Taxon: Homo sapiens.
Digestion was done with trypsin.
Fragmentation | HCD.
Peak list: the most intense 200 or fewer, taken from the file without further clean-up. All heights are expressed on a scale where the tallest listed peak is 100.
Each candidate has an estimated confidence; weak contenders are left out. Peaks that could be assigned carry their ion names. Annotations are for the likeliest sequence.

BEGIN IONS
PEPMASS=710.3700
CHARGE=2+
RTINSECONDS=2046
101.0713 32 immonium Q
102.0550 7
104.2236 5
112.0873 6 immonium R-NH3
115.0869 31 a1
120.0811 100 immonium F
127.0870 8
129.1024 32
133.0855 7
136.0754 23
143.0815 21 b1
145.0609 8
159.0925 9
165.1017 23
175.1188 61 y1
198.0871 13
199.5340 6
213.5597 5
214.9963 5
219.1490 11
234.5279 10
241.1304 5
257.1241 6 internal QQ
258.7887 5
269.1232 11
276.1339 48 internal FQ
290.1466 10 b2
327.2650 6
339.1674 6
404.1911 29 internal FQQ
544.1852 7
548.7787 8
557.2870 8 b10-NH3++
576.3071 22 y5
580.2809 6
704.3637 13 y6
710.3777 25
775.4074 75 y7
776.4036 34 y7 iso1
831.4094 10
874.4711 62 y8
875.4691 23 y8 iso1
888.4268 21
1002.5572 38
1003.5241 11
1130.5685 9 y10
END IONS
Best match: (+43.01)-VFQQVAQASKDR (prob. 0.99)
Modifications: carbamylation on the N-terminus
Molecular formula: C60H98N20O20
Intensity explained: 64%
Backbone bonds with an ion: 7 of 11
Source protein: Plasminogen activator inhibitor 1 (SERPINE1, P05121)
Position in protein: 42-53
Organism: Homo sapiens
Precursor neutral mass: 1418.725 Da
Order not shown by the fragments: A8-D11